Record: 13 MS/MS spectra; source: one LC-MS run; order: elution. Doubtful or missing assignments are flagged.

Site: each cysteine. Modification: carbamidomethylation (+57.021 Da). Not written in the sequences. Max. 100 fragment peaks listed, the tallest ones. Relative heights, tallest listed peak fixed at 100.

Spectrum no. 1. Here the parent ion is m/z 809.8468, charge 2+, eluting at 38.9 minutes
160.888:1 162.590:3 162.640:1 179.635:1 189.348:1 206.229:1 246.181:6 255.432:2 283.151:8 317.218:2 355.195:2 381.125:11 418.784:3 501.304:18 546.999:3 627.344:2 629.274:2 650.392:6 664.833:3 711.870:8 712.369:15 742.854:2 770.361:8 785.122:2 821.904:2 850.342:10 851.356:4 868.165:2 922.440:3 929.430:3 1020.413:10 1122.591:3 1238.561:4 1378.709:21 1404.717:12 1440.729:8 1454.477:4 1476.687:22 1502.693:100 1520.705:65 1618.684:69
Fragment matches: 246.181 is y2; 317.218 is y3; 501.304 is y5; 1238.561 is y12; 381.125 is b3; 850.342 is b8; 283.151 is b3-H3PO4; 1020.413 is b10-H3PO4; 1618.684 is prec
Sequence: GRS(+79.97)PSGLDTS(+79.97)PSAVK
Estimated confidence: fair
Other candidates: GRS(+79.97)PSGLDT(+79.97)SPSAVK [speculative]
From protein: Serine/arginine repetitive matrix protein 1 (LOC113095737, A0A6P6P7A1); Precursor neutral mass: 1617.679 Da

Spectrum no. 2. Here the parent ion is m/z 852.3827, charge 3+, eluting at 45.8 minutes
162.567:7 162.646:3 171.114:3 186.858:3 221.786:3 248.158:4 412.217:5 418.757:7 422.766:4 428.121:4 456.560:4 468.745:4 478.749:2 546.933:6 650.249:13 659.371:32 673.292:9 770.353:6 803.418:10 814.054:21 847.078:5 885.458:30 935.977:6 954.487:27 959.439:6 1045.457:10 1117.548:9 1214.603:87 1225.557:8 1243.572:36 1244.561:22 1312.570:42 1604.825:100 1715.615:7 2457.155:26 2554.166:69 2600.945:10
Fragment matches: 248.158 is y2; 659.371 is y6; 885.458 is y8; 1312.570 is y11; 673.292 is b6; 1045.457 is b10; 1243.572 is b12; 954.487 is y9-H3PO4; 1117.548 is y10-H3PO4; 1214.603 is y11-H3PO4; 1225.557 is b12-H2O; 412.217 is int PADK; 428.121 is int PYS(+79.97)
Sequence: LDSGYHEVGSPTPYS(+79.97)PEPADKTK
Estimated confidence: good
Bonds covered: 6 of 22; From protein: Uncharacterized protein LOC113046144 isoform X1 (LOC113046144, A0A6P6JUH3); Precursor neutral mass: 2554.126 Da; Order taken from the database: L1-H6, E7-S10, P11-T12, P13-S15, P16-E17, P18-K21, T22-K23

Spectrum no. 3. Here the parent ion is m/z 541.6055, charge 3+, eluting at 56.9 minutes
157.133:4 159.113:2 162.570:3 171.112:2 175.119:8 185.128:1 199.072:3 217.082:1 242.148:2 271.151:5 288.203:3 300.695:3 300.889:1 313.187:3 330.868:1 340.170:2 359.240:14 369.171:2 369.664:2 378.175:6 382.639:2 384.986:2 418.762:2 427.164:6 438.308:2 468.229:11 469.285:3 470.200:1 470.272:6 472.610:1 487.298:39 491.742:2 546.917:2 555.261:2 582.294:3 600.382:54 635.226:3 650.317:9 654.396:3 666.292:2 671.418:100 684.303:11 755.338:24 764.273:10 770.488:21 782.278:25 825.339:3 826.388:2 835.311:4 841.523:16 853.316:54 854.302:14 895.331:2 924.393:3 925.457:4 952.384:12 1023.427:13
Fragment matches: 175.119 is y1; 288.203 is y2; 359.240 is y3; 487.298 is y4; 600.382 is y5; 300.695 is y5²⁺; 671.418 is y6; 770.488 is y7; 841.523 is y8; 271.151 is b2; 782.278 is b6; 853.316 is b7; 427.164 is b7²⁺; 952.384 is b8; 1023.427 is b9; 469.285 is y4-H2O; 470.272 is y4-NH3; 654.396 is y6-NH3; 340.170 is b3-H3PO4; 468.229 is b4-H3PO4; 555.261 is b5-H3PO4; 635.226 is b5-H2O; 684.303 is b6-H3PO4; 764.273 is b6-H2O; 382.639 is b6-H2O²⁺; 755.338 is b7-H3PO4; 835.311 is b7-H2O; 378.175 is b7-H3PO4²⁺; 924.393 is a8; 157.133 is int AL-CO; 171.112 is int AV; 185.128 is int AL; 199.072 is int SE-H2O; 217.082 is int SE; 242.148 is int LQ; 313.187 is int ALQ
Sequence: RNS(+79.97)QSEAVALQAIR
Estimated confidence: firm
Bonds covered: 9 of 13; Precursor neutral mass: 1621.795 Da; Order taken from the database: R1-N2, S3-E6

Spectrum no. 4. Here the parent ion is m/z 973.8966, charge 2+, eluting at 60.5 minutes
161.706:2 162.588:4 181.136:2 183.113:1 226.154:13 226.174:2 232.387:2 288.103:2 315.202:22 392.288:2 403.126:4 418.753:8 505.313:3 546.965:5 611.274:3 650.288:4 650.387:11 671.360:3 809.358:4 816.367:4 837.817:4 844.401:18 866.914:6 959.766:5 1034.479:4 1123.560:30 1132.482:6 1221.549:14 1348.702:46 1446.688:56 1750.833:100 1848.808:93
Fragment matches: 315.202 is y3; 844.401 is y8; 1221.549 is y11; 611.274 is y11²⁺; 1446.688 is y13; 1123.560 is y11-H3PO4; 1348.702 is y13-H3PO4; 816.367 is y15-NH3²⁺; 288.103 is b3-H3PO4; 403.126 is b4-H3PO4; 226.154 is int PK
Sequence: S(+79.97)MSDPKPLS(+79.97)PTSEDPAK
Estimated confidence: good
Bonds covered: 4 of 16; Precursor neutral mass: 1945.779 Da; Order taken from the database: S1-D4, P5-K6, P7-S9, P10-D14, P15-K17

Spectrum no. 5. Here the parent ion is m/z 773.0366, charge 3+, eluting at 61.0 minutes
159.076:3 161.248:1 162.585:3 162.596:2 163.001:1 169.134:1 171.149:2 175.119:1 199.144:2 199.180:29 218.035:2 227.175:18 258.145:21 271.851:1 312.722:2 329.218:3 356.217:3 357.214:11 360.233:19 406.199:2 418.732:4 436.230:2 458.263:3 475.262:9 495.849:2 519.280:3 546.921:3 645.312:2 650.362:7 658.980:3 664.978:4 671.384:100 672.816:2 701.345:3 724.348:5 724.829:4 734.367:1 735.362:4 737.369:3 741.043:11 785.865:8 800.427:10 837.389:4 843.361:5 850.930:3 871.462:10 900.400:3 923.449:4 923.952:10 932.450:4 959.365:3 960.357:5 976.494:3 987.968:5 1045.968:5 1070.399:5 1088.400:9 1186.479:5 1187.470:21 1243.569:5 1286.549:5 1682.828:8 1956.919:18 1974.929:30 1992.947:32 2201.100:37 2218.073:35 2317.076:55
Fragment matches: 175.119 is y1; 360.233 is y3; 475.262 is y4; 671.384 is y6; 800.427 is y7; 871.462 is y8; 436.230 is y8²⁺; 785.865 is y14²⁺; 1045.968 is y18²⁺; 227.175 is b2; 356.217 is b3; 519.280 is b4; 672.816 is y13-H3PO4²⁺; 850.930 is y16-H3PO4²⁺; 932.450 is y17-H3PO4²⁺; 1992.947 is y18-H3PO4; 199.180 is a2; 357.214 is int LDK; 406.199 is int LEY; 458.263 is int LDKT
Sequence: LLEYLDKTSS(+79.97)SEAEPVDKGR
Estimated confidence: speculative
Other candidates: LLEYLDKTSSS(+79.97)EAEPVDKGR [speculative]; LLEYLDKTS(+79.97)SSEAEPVDKGR [speculative]; LLEYLDKT(+79.97)SSSEAEPVDKGR [speculative]
Precursor neutral mass: 2316.088 Da

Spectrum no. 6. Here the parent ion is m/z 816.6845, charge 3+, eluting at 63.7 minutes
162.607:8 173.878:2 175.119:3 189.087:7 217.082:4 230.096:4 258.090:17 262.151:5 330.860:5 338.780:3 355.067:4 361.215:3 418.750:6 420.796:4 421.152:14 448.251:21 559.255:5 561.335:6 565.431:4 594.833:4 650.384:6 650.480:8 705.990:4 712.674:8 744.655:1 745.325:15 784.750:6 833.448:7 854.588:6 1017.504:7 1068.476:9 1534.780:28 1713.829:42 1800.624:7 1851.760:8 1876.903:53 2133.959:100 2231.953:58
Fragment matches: 175.119 is y1; 262.151 is y2; 361.215 is y3; 448.251 is y4; 561.335 is y5; 833.448 is y8; 2231.953 is y19; 744.655 is y19³⁺; 217.082 is b2; 1713.829 is y16-H3PO4; 1876.903 is y17-H3PO4; 189.087 is a2; 230.096 is int PC-CO; 258.090 is int PC; 421.152 is int PCY
Sequence: SEPCYPDKQLDS(+79.97)DGSQISVSR
Estimated confidence: firm
Bonds covered: 7 of 20; Precursor neutral mass: 2447.032 Da; Order taken from the database: S1-E2, P3-D13, G14-Q16

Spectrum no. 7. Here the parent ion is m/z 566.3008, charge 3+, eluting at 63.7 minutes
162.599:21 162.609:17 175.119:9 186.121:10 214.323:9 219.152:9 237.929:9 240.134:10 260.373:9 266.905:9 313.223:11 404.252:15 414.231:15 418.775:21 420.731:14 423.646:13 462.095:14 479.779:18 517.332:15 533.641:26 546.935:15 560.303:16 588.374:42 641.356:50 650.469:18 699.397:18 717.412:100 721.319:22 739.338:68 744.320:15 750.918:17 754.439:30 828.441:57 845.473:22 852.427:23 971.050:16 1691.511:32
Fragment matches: 404.252 is y3; 517.332 is y4; 588.374 is y5; 717.412 is y6; 845.473 is y7; 479.779 is y8²⁺; 739.338 is b7; 852.427 is b8; 699.397 is y6-H2O; 828.441 is y7-NH3; 414.231 is y7-H2O²⁺; 641.356 is b7-H3PO4; 721.319 is b7-H2O; 754.439 is b8-H3PO4; 533.641 is prec-H3PO4³⁺; 560.303 is prec-H2O³⁺; 313.223 is int ALK
Sequence: KIS(+79.97)GTTALQEALKEK
Estimated confidence: tentative
Other candidates: KISGT(+79.97)TALQEALKEK [speculative]
Precursor neutral mass: 1695.881 Da

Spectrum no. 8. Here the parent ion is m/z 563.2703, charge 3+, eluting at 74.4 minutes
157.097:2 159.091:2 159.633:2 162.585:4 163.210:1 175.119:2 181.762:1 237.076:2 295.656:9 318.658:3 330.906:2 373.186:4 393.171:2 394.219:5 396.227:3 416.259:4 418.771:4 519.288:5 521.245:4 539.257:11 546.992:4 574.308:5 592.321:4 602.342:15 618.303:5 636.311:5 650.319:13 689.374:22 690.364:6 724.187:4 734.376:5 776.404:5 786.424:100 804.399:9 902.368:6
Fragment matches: 175.119 is y1; 416.259 is y3; 602.342 is y4; 689.374 is y5; 786.424 is y6; 373.186 is b3; 902.368 is b8; 539.257 is b5-H3PO4; 636.311 is b6-H3PO4; 318.658 is b6-H3PO4²⁺; 804.399 is b8-H3PO4; 159.091 is imm. W
Sequence: ESRPS(+79.97)PPAPSWLQR
Estimated confidence: firm
Bonds covered: 6 of 13; From protein: G-patch domain and KOW motifs-containing protein (gpkow, A0A6P6Q092); Precursor neutral mass: 1686.789 Da; Order taken from the database: E1-R3, P4-A8, L12-Q13

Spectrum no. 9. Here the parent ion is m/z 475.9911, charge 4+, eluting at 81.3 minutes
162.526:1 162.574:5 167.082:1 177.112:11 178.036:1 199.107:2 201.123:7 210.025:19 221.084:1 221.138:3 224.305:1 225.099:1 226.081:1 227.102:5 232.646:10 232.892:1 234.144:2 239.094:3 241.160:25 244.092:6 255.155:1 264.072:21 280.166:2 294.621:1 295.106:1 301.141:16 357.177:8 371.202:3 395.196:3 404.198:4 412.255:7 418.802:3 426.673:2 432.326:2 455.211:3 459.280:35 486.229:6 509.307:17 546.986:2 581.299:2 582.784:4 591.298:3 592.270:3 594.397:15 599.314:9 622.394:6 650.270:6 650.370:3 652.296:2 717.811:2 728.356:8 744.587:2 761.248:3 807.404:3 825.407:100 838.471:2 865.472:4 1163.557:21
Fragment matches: 234.144 is y2; 371.202 is y3; 486.229 is y4; 599.314 is y5; 728.356 is y6; 825.407 is y7; 591.298 is y10²⁺; 581.299 is y5-H2O; 807.404 is y7-H2O; 404.198 is y7-H2O²⁺; 1163.557 is y10-H2O; 582.784 is y10-NH3²⁺; 412.255 is b4-H3PO4; 509.307 is b5-H3PO4; 255.155 is b5-H3PO4²⁺; 622.394 is b6-H3PO4; 865.472 is b8-H3PO4; 199.107 is int PE-CO; 225.099 is int HS; 227.102 is int PE; 244.092 is int QD; 357.177 is int LQD; 455.211 is int DLPE; 592.270 is int PEIDH
Sequence: KTLS(+79.97)PLQDLPEIDHSK
Estimated confidence: good
Other candidates: KT(+79.97)LSPLQDLPEIDHSK [speculative]
Bonds covered: 7 of 15; From protein: Microtubule-associated protein 1B-like (LOC113049537, A0A6P6K7B5); Precursor neutral mass: 1899.935 Da; Order taken from the database: K1-L6, Q7-L9, S15-K16

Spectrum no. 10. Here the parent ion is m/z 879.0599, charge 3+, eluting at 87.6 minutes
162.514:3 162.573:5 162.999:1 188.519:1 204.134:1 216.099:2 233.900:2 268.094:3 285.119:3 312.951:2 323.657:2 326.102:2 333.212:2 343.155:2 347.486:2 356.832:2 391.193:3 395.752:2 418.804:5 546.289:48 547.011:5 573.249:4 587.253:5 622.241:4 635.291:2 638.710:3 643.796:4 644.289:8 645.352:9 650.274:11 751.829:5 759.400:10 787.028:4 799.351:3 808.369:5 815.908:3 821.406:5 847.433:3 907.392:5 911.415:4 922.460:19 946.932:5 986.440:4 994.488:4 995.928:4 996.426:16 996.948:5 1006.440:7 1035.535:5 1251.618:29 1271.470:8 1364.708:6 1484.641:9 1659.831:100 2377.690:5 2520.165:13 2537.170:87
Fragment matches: 204.134 is y2; 546.289 is y6; 645.352 is y7; 759.400 is y8; 922.460 is y9; 1035.535 is y10; 1251.618 is y12; 1364.708 is y13; 815.908 is y15²⁺; 994.488 is y18²⁺; 216.099 is b2; 1271.470 is b10; 995.928 is b16²⁺; 285.119 is b3-H3PO4; 907.392 is b8-H3PO4; 587.253 is b10-H3PO4²⁺; 643.796 is b11-H3PO4²⁺; 751.829 is b13-H3PO4²⁺; 808.369 is b14-H3PO4²⁺; 946.932 is b16-H3PO4²⁺
Sequence: SQS(+79.97)QHELDEHLSELYNVPSASGK
Estimated confidence: fair
Other candidates: S(+79.97)QSQHELDEHLSELYNVPSASGK [speculative]
From protein: Tyrosine-protein phosphatase (LOC113064767, A0A6P6M4G0); Precursor neutral mass: 2634.158 Da

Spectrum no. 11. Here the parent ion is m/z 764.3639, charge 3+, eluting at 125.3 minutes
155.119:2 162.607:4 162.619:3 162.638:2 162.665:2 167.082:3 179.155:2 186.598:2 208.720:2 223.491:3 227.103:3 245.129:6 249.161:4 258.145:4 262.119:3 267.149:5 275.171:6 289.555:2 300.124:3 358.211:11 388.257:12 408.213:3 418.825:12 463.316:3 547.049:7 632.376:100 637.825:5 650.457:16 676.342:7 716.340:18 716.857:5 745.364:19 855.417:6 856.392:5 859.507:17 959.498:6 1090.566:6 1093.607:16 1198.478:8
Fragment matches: 275.171 is y2; 388.257 is y3; 632.376 is y5; 859.507 is y7; 1093.607 is y9; 676.342 is b5; 1198.478 is b9; 258.145 is y2-NH3; 856.392 is y14-H2O²⁺; 745.364 is b6-H3PO4; 249.161 is a2; 227.103 is int PE; 245.129 is int PF; 262.119 is int FN; 358.211 is int IPF
Sequence: YLRENS(+79.97)PEESFNIPFIQK
Estimated confidence: good
Bonds covered: 6 of 17; From protein: Ribosomal protein S6 kinase delta-1 (rps6kc1, A0A6P6RP06); Precursor neutral mass: 2290.070 Da; Order taken from the database: Y1-N5, S6-E9, S10-F11, N12-I13, P14-F15, Q17-K18

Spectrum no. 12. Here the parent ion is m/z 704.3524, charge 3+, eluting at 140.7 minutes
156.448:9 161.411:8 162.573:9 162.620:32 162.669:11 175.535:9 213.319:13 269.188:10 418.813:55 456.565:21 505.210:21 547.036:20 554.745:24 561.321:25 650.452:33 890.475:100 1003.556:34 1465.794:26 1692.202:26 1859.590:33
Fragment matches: 561.321 is y5; 890.475 is y8; 1003.556 is y9; 505.210 is b8²⁺; 554.745 is b9²⁺
Sequence: KTAHS(+79.97)FEQVLTDITEAIK
Estimated confidence: speculative
Other candidates: KT(+79.97)AHSFEQVLTDITEAIK [speculative]
Precursor neutral mass: 2110.035 Da

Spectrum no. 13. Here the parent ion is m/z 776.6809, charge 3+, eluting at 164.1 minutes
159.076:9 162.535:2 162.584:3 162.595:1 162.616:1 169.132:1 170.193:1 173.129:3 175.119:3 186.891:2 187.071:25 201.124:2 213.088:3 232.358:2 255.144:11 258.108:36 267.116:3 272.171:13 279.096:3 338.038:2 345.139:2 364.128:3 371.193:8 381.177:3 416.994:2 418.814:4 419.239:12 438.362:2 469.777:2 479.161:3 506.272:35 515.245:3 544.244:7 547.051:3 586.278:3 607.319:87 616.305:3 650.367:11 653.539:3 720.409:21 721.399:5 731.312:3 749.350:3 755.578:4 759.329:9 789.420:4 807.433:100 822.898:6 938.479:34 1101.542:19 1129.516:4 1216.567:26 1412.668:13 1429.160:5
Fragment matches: 175.119 is y1; 272.171 is y2; 419.239 is y3; 506.272 is y4; 607.319 is y5; 720.409 is y6; 807.433 is y7; 938.479 is y8; 1101.542 is y9; 1216.567 is y10; 1412.668 is y12; 213.088 is b2; 749.350 is b8; 255.144 is y2-NH3; 789.420 is y7-H2O; 1129.516 is b12-H3PO4; 173.129 is int LS-CO; 201.124 is int LS; 279.096 is int DY; 364.128 is int S(+79.97)PV
Sequence: DPALSGAHS(+79.97)PVDYMSITSFPR
Estimated confidence: good
Other candidates: DPALS(+79.97)GAHSPVDYMSITSFPR [speculative]
Bonds covered: 13 of 20; From protein: Glutathione hydrolase (LOC113068654, A0A6P6MMF0); Precursor neutral mass: 2327.021 Da; Order taken from the database: D1-P2, A3-H8, P10-V11

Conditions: Species of origin: Carassius carassius. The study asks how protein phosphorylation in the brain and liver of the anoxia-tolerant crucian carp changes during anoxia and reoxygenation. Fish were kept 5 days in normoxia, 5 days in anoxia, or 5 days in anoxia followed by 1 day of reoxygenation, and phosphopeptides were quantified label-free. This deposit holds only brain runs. The proteins had been digested by trypsin. The mass spectrometer was Q Exactive.